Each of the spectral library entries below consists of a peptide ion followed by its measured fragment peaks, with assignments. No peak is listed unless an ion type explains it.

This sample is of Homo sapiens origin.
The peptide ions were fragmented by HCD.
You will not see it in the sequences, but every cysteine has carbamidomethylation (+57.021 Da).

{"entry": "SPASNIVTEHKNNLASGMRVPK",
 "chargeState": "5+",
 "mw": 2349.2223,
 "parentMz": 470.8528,
 "peak_list": [[110.072, 12, "immonium H"], [157.098, 32, "a2"], [185.093, 26, "b2"], [202.083, 12, "internal-SN"], [244.166, 18, "y2"], [256.130, 17, "b3"], [370.172, 24, "internal-PASN"], [387.719, 19, "y7(2+)"], [423.238, 33, "y8(2+)"], [439.192, 27, "b5-H2O"], [457.205, 54, "b5"], [483.258, 27, "internal-PASNI"], [484.603, 34, "y13(3+)"], [542.295, 20, "a6"], [552.279, 17, "b6-H2O"], [561.299, 97, "y15(3+)"], [570.290, 62, "b6"], [594.324, 34, "y16(3+)"], [657.871, 22, "y12(2+)"], [687.400, 31, "y6"], [726.403, 27, "y13(2+)"], [774.431, 100, "y7"], [841.447, 14, "y15(2+)"], [845.468, 63, "y8"]]}
Probability correct: 99%